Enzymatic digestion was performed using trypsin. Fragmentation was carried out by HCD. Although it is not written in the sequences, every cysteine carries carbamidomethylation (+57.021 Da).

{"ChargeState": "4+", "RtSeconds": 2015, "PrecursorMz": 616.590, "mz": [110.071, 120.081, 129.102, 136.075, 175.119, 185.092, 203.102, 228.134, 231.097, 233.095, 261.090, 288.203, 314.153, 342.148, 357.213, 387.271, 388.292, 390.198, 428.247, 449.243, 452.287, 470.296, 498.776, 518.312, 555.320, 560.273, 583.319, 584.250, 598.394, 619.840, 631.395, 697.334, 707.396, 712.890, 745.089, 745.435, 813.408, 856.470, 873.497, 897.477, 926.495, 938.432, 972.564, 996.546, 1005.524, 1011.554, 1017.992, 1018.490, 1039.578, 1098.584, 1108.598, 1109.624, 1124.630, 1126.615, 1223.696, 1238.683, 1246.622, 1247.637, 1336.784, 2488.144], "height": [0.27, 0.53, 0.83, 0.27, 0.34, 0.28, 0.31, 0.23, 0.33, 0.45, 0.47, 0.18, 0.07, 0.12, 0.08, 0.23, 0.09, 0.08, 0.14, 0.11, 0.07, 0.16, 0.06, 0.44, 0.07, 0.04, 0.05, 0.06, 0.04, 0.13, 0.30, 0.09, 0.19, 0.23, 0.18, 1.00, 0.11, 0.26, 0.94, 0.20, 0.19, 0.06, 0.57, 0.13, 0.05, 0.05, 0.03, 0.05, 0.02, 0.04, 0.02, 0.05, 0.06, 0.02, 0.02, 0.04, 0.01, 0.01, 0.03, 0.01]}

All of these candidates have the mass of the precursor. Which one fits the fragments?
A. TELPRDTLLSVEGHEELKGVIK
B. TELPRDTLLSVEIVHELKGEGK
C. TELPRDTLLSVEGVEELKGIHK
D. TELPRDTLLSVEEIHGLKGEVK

B fits best.

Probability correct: 0.99
Assignments:
mz,ion
110.07,H immonium
129.10,y1-H2O
203.10,a2
231.10,b2
390.20,y4
428.25,ELKG internal
449.24,y8++
498.78,y9++
555.32,y10++
583.32,PRDTL internal
619.84,y11++
707.40,y19+++
712.89,y13++
745.09,y20+++
813.41,b7
897.48,y8
926.50,b8
996.55,y9
1039.58,b9
1108.60,b10-H2O
1109.62,y10
1126.62,b10
1238.68,y11